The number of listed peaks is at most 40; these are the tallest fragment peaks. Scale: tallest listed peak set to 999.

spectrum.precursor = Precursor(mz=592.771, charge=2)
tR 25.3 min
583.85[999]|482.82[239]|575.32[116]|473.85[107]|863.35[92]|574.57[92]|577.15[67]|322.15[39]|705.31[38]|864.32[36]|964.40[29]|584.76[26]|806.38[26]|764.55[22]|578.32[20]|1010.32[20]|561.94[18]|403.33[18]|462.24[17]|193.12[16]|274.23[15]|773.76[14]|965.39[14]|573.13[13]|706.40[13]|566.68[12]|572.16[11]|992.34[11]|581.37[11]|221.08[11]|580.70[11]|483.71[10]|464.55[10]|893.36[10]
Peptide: GYTGTQC[Propionamide]EVR 0.75; or other 0.25
Fragment matches: 577.15 = y4 | 705.31 = y5 | 806.38 = y6 | 863.35 = y7 | 964.40 = y8 | 482.82 = y8²⁺ | 221.08 = b2 | 322.15 = b3 | 1010.32 = b9 | 473.85 = y8-H2O²⁺ | 893.36 = b8-H2O | 193.12 = a2 | 583.85 = prec-H2O²⁺ | 578.32 = y4 iso1 | 706.40 = y5 iso1 | 864.32 = y7 iso1 | 965.39 = y8 iso1

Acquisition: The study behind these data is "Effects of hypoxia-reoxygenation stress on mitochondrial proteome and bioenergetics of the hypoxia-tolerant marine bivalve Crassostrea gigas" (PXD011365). The sample was prepared from Magallana gigas. Experimental condition: material: gill mitochondria; extract: phosphoprotein-enriched mitochondrial proteins. Protease used: trypsin. Fragmentation used: CID. The fragment scans are low resolution (about ±0.5 m/z).